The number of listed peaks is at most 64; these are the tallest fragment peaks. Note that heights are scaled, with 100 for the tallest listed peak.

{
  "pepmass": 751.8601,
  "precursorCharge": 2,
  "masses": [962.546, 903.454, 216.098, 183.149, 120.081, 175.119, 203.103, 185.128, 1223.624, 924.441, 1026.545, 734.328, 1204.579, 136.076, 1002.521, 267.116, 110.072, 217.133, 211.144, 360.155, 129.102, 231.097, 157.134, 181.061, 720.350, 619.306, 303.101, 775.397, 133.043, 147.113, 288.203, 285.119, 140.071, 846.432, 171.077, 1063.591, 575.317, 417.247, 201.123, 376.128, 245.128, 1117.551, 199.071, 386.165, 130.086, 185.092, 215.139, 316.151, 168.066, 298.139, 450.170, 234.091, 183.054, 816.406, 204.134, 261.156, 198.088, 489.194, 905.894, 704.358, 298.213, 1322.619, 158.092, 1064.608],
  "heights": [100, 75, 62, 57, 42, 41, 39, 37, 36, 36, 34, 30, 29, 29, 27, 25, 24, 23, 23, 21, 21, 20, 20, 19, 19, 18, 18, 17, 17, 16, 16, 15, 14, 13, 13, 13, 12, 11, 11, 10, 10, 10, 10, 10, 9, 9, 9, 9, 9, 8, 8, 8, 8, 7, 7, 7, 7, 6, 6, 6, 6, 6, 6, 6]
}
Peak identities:
120.081  imm F
133.043  imm C(cam)
136.076  imm Y
158.092  y1-17
175.119  y1
198.088  b2-18
199.071  b2-17
216.098  b2
376.128  b3
816.406  y6
962.546  y8-64
1026.545  y8
1063.591  y9-64
1223.624  y10-64
Suggested sequence: SQC(+57.02)TPLFM(+15.99)LAYR
Confidence: 0.90
Not ruled out: none in contention
PTMs: carbamidomethylation on C3 and oxidation on M8
Chemical formula: C66H103N17O19S2
Mass error: -0.1 ppm
Intensity explained: 32%
Bond coverage: 5 of 11
Measured neutral mass: 1501.706 Da
Residues the ladder does not order: S1-Q2, P5-L6, F7-Y11

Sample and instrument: Species listed for the study: Spodoptera frugiperda and Trichoplusia ni. The sample: strain: Sf21; material: cells; extract: tryptic peptides, high pH reversed-phase prefractionated; method: MaxQuant Andromeda peak list, HCD FTMS. Proteins were proteolysed with trypsin. These are deconvoluted peaks, so an ion of higher charge, the precursor included, can appear at its 1+ m/z.